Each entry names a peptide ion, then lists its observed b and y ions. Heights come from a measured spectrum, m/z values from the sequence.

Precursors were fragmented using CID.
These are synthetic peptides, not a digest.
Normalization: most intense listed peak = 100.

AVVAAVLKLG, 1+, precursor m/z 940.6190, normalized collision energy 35
> 270.181|1% "b3"
> 317.218|1% "y3"
> 341.218|3% "b4"
> 412.255|16% "b5"
> 430.302|3% "y4"
> 511.324|25% "b6"
> 529.371|1% "y5"
> 600.408|1% "y6"
> 624.408|31% "b7"
> 671.445|1% "y7"
> 752.503|8% "b8"
> 770.513|1% "y8"
> 865.587|100% "b9"

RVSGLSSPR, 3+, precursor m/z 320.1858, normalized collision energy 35
> 172.108|1% "b3^2+"
> 175.119|3% "y1"
> 180.106|1% "y3^2+"
> 200.619|1% "b4^2+"
> 223.622|8% "y4^2+"
> 257.161|6% "b5^2+"
> 272.172|5% "y2"
> 280.164|1% "y5^2+"
> 300.677|7% "b6^2+"
> 308.674|100% "y6^2+"
> 343.209|1% "b3"
> 344.193|5% "b7^2+"
> 352.190|1% "y7^2+"
> 359.204|12% "y3"
> 392.719|1% "b8^2+"
> 400.230|20% "b4"
> 401.725|5% "y8^2+"
> 446.236|23% "y4"
> 513.314|14% "b5"
> 559.320|1% "y5"
> 600.346|1% "b6"
> 616.341|1% "y6"
> 687.378|1% "b7"

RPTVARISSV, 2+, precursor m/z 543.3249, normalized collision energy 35
> 205.118|8% "y2"
> 254.161|6% "b2"
> 263.161|1% "b5^2+"
> 292.150|2% "y3"
> 341.211|24% "b6^2+"
> 355.209|2% "b3"
> 366.224|1% "y7^2+"
> 397.753|4% "b7^2+"
> 405.234|1% "y4"
> 416.748|1% "y8^2+"
> 441.269|12% "b8^2+"
> 454.277|12% "b4"
> 465.274|22% "y9^2+"
> 484.785|100% "b9^2+"
> 525.314|37% "b5"
> 561.336|3% "y5"
> 632.373|9% "y6"
> 681.415|1% "b6"
> 731.441|11% "y7"
> 794.500|1% "b7"
> 832.489|15% "y8"
> 881.532|1% "b8"
> 929.541|98% "y9"
> 968.564|1% "b9"

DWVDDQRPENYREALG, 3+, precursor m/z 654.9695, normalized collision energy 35
> 189.123|1% "y2"
> 260.160|1% "y3"
> 302.114|14% "b2"
> 354.687|1% "y6^2+"
> 389.203|1% "y4"
> 401.182|4% "b3"
> 458.201|1% "b7^2+"
> 476.230|1% "y8^2+"
> 516.209|2% "b4"
> 524.757|3% "y9^2+"
> 545.304|1% "y5"
> 571.249|1% "b9^2+"
> 602.807|3% "y10^2+"
> 628.271|1% "b10^2+"
> 631.236|2% "b5"
> 666.836|10% "y11^2+"
> 708.367|1% "y6"
> 724.350|7% "y12^2+"
> 759.294|2% "b6"
> 781.863|61% "y13^2+"
> 822.410|4% "y7"
> 831.398|100% "y14^2+"
> 852.374|1% "b13^2+"
> 887.893|6% "b14^2+"
> 915.396|1% "b7"
> 924.437|1% "y15^2+"
> 951.453|1% "y8"
> 1012.448|1% "b8"
> 1048.506|2% "y9"
> 1141.491|1% "b9"

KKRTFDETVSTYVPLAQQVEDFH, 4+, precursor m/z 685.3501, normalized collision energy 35
> 221.143|1% "b5^3+"
> 257.197|1% "b2"
> 274.111|1% "y4^2+"
> 303.145|4% "y2"
> 323.645|1% "y5^2+"
> 331.211|1% "b5^2+"
> 336.182|1% "b8^3+"
> 369.205|1% "b9^3+"
> 387.674|1% "y6^2+"
> 388.724|1% "b6^2+"
> 398.216|1% "b10^3+"
> 413.298|1% "b3"
> 418.172|11% "y3"
> 431.898|1% "b11^3+"
> 451.704|4% "y7^2+"
> 453.246|1% "b7^2+"
> 486.253|2% "b12^3+"
> 487.222|6% "y8^2+"
> 503.769|1% "b8^2+"
> 514.346|1% "b4"
> 519.275|6% "b13^3+"
> 547.215|20% "y4"
> 551.626|15% "b14^3+"
> 553.304|2% "b9^2+"
> 589.321|10% "b15^3+"
> 592.291|56% "y10^2+"
> 613.000|13% "b16^3+"
> 646.283|22% "y5"
> 647.344|11% "b11^2+"
> 655.686|22% "b17^3+"
> 661.414|4% "b5"
> 698.372|27% "b18^3+"
> 723.357|1% "y12^2+"
> 728.875|30% "b12^2+"
> 731.395|42% "b19^3+"
> 774.342|52% "y6"
> 774.409|52% "b20^3+"
> 776.441|3% "b6"
> 778.409|100% "b13^2+"
> 812.752|13% "b21^3+"
> 817.396|1% "y14^2+"
> 826.936|1% "b14^2+"
> 828.068|2% "y21^3+"
> 861.774|14% "b22^3+"
> 870.766|8% "y22^3+"
> 883.478|22% "b15^2+"
> 902.400|11% "y7"
> 905.484|1% "b7"
> 917.455|1% "y16^2+"
> 918.996|18% "b16^2+"
> 973.437|7% "y8"
> 983.026|7% "b17^2+"
> 1006.532|1% "b8"
> 1039.489|1% "y18^2+"
> 1047.055|4% "b18^2+"
> 1086.521|1% "y9"
> 1096.589|1% "b19^2+"
> 1105.600|1% "b9"
> 1161.110|1% "b20^2+"
> 1163.547|1% "y20^2+"
> 1183.574|10% "y10"
> 1192.632|1% "b10"
> 1218.624|1% "b21^2+"
> 1241.598|1% "y21^2+"
> 1282.643|1% "y11"
> 1293.680|1% "b11"
> 1305.645|1% "y22^2+"

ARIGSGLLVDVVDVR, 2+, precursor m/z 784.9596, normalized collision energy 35
> 228.146|1% "b2"
> 274.187|41% "y2"
> 328.198|1% "b7^2+"
> 341.230|1% "b3"
> 389.214|1% "y3"
> 398.251|1% "b4"
> 401.227|1% "y7^2+"
> 434.274|1% "b9^2+"
> 485.283|1% "b5"
> 488.283|1% "y4"
> 491.788|1% "b10^2+"
> 514.311|1% "y9^2+"
> 541.322|1% "b11^2+"
> 542.305|1% "b6"
> 586.338|1% "y11^2+"
> 587.351|23% "y5"
> 590.856|1% "b12^2+"
> 648.370|1% "b13^2+"
> 655.389|1% "b7"
> 671.390|1% "y13^2+"
> 697.904|1% "b14^2+"
> 702.378|3% "y6"
> 749.441|1% "y14^2+"
> 768.473|2% "b8"
> 801.446|2% "y7"
> 867.541|2% "b9"
> 914.531|3% "y8"
> 982.568|38% "b10"
> 1027.615|1% "y9"
> 1081.636|2% "b11"
> 1084.636|2% "y10"
> 1171.668|1% "y11"
> 1180.705|2% "b12"
> 1228.690|2% "y12"
> 1295.732|100% "b13"
> 1341.774|3% "y13"
> 1394.800|4% "b14"

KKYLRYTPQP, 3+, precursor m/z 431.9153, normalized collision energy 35
> 129.102|12% "b2^2+"
> 244.129|4% "y2"
> 257.197|2% "b2"
> 267.176|2% "b4^2+"
> 341.182|15% "y3"
> 345.227|12% "b5^2+"
> 381.201|4% "y6^2+"
> 420.261|35% "b3"
> 442.230|2% "y4"
> 477.282|100% "b7^2+"
> 519.274|5% "y8^2+"
> 525.808|95% "b8^2+"
> 533.345|16% "b4"
> 583.322|29% "y9^2+"
> 605.293|3% "y5"
> 689.446|1% "b5"
> 761.394|1% "y6"
> 852.509|1% "b6"
> 874.478|1% "y7"
> 953.557|1% "b7"
> 1050.609|2% "b8"

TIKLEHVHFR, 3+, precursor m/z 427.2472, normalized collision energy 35
> 172.121|2% "b3^2+"
> 175.119|10% "y1"
> 215.139|11% "b2"
> 230.127|7% "y3^2+"
> 279.661|16% "y4^2+"
> 293.184|1% "b5^2+"
> 322.187|19% "y2"
> 343.234|8% "b3"
> 348.190|13% "y5^2+"
> 361.713|29% "b6^2+"
> 411.248|19% "b7^2+"
> 412.712|40% "y6^2+"
> 456.318|3% "b4"
> 459.246|52% "y3"
> 469.254|32% "y7^2+"
> 533.301|100% "y8^2+"
> 553.311|8% "b9^2+"
> 558.315|11% "y4"
> 585.361|7% "b5"
> 589.843|9% "y9^2+"
> 695.374|3% "y5"
> 722.420|10% "b6"
> 821.488|2% "b7"
> 824.416|2% "y6"
> 937.500|1% "y7"

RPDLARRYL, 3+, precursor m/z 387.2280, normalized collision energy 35
> 132.102|2% "y1"
> 185.098|1% "b3^2+"
> 226.137|1% "y3^2+"
> 254.161|10% "b2"
> 277.158|1% "b5^2+"
> 295.165|23% "y2"
> 304.187|1% "y4^2+"
> 339.706|54% "y5^2+"
> 355.209|2% "b6^2+"
> 369.188|66% "b3"
> 396.248|100% "y6^2+"
> 433.259|5% "b7^2+"
> 451.266|2% "y3"
> 453.761|12% "y7^2+"
> 482.272|4% "b4"
> 502.288|26% "y8^2+"
> 514.791|2% "b8^2+"
> 553.309|1% "b5"
> 607.367|1% "y4"
> 678.405|1% "y5"
> 709.410|1% "b6"
> 791.489|1% "y6"
> 906.516|1% "y7"

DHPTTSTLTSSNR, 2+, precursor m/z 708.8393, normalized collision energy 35
> 253.093|39% "b2"
> 289.162|1% "y2"
> 320.140|1% "b6^2+"
> 339.182|1% "y6^2+"
> 350.146|1% "b3"
> 376.194|2% "y3"
> 427.206|1% "b8^2+"
> 433.222|1% "y8^2+"
> 451.194|2% "b4"
> 463.226|4% "y4"
> 483.746|1% "y9^2+"
> 521.246|1% "b10^2+"
> 534.270|2% "y10^2+"
> 552.241|2% "b5"
> 564.274|12% "y5"
> 564.762|12% "b11^2+"
> 582.796|39% "y11^2+"
> 639.273|1% "b6"
> 651.326|23% "y12^2+"
> 677.358|6% "y6"
> 740.321|1% "b7"
> 778.405|6% "y7"
> 853.405|3% "b8"
> 865.437|10% "y8"
> 954.453|2% "b9"
> 966.485|10% "y9"
> 1041.485|1% "b10"
> 1067.533|8% "y10"
> 1128.517|1% "b11"
> 1164.585|100% "y11"
> 1242.560|1% "b12"

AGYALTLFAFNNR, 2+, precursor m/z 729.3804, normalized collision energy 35
> 289.162|5% "y2"
> 292.129|4% "b3"
> 363.166|7% "b4"
> 403.205|27% "y3"
> 441.235|1% "y7^2+"
> 476.250|13% "b5"
> 491.759|1% "y8^2+"
> 548.301|1% "y9^2+"
> 550.273|64% "y4"
> 577.298|12% "b6"
> 583.819|2% "y10^2+"
> 621.310|56% "y5"
> 665.351|6% "y11^2+"
> 690.382|30% "b7"
> 693.862|1% "y12^2+"
> 768.379|100% "y6"
> 837.451|28% "b8"
> 881.463|33% "y7"
> 908.488|36% "b9"
> 982.510|43% "y8"
> 1055.556|17% "b10"
> 1095.595|12% "y9"
> 1166.632|3% "y10"
> 1169.599|6% "b11"
> 1283.642|3% "b12"
> 1329.695|1% "y11"

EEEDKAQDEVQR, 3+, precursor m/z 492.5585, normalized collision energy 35
> 152.092|1% "y2^2+"
> 175.119|6% "y1"
> 201.627|4% "y3^2+"
> 259.092|2% "b2"
> 266.148|5% "y4^2+"
> 303.178|48% "y2"
> 316.132|1% "b5^2+"
> 323.661|37% "y5^2+"
> 387.691|32% "y6^2+"
> 388.135|32% "b3"
> 402.246|95% "y3"
> 423.209|26% "y7^2+"
> 473.193|2% "b8^2+"
> 487.257|34% "y8^2+"
> 503.162|1% "b4"
> 531.289|31% "y4"
> 537.715|2% "b9^2+"
> 544.770|53% "y9^2+"
> 609.291|57% "y10^2+"
> 631.257|2% "b5"
> 646.315|100% "y5"
> 673.813|1% "y11^2+"
> 702.294|3% "b6"
> 774.374|4% "y6"
> 845.411|2% "y7"
> 945.380|1% "b8"
> 1074.422|1% "b9"
> 1088.533|1% "y9"